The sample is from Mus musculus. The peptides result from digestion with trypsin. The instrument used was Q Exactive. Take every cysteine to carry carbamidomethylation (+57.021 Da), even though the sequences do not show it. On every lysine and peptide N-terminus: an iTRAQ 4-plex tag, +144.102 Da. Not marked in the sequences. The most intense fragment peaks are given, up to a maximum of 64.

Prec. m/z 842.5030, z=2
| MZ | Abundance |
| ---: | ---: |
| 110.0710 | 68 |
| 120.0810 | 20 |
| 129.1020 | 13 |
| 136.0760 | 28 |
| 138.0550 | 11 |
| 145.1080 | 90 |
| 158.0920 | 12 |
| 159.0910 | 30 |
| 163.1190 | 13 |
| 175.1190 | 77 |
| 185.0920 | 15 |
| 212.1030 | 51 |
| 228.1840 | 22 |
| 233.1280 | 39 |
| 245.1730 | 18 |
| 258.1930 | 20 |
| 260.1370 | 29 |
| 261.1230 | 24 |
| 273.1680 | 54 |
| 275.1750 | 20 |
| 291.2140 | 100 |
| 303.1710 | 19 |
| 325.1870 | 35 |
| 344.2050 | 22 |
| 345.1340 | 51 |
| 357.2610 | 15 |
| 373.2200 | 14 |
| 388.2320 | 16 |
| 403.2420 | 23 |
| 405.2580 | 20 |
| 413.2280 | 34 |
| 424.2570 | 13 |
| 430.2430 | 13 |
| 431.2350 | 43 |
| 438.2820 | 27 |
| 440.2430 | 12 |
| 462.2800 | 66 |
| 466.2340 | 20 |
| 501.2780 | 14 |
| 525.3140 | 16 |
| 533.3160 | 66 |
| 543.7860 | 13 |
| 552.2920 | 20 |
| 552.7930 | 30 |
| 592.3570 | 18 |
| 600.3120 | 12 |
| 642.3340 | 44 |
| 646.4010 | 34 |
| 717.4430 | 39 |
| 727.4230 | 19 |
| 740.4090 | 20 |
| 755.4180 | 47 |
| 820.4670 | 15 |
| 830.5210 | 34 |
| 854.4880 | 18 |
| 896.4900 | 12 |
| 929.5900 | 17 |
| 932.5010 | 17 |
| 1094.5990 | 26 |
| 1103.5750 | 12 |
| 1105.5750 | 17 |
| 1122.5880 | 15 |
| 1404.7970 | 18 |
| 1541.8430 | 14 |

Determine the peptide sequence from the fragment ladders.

Charge 2+ and m/z 842.5030 put the neutral mass of the precursor at 1682.991 Da.

y-ion ladder, read starting at the C-terminus, from H2O plus a proton (19.018):
y1 291.2140: +272.1962 = K(+144.10)
y2 405.2580: +114.0440 = N
y3 462.2800: +57.0220 = G
y4 533.3160: +71.0360 = A
y5 646.4010: +113.0850 = L/I
y6 717.4430: +71.0420 = A
y7 830.5210: +113.0780 = L/I
y8 929.5900: +99.0690 = V
From the last y ion to the whole peptide (MH+): 754.41 = a gap that this step does not resolve

b ladder as read from the N-terminus, with a proton (1.007) as the base:
b1 273.1680: +272.1607 = Q with the terminal +144.10
b2 344.2050: +71.0370 = A
b3 431.2350: +87.0300 = S
b5 642.3340: +211.0990 = perhaps N + P (order unknown)
b6 755.4180: +113.0840 = L/I
b7 854.4880: +99.0700 = V

Partial sequence: QAS[211.0990]LVLALAGNK. Leu and Ile weigh the same, so both are written L.

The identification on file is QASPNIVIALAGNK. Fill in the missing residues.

211.0990 Da is PN, whose residues add up to 211.096.
Peptide mass: 1682.992 Da (calculated).

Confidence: 99%
Ion assignments: 145.1080 (cleaved tag); 245.1730 (a1+); 273.1680 (b1+); 291.2140 (y1+); 325.1870 (internal PNI); 344.2050 (b2+); 388.2320 (y2-NH3+); 403.2420 (a3+); 405.2580 (y2+); 413.2280 (b3-H2O+); 424.2570 (internal PNIV); 431.2350 (b3+); 462.2800 (y3+); 533.3160 (y4+); 642.3340 (b5+); 646.4010 (y5+); 717.4430 (y6+); 727.4230 (a6+); 755.4180 (b6+); 830.5210 (y7+); 854.4880 (b7+); 929.5900 (y8+)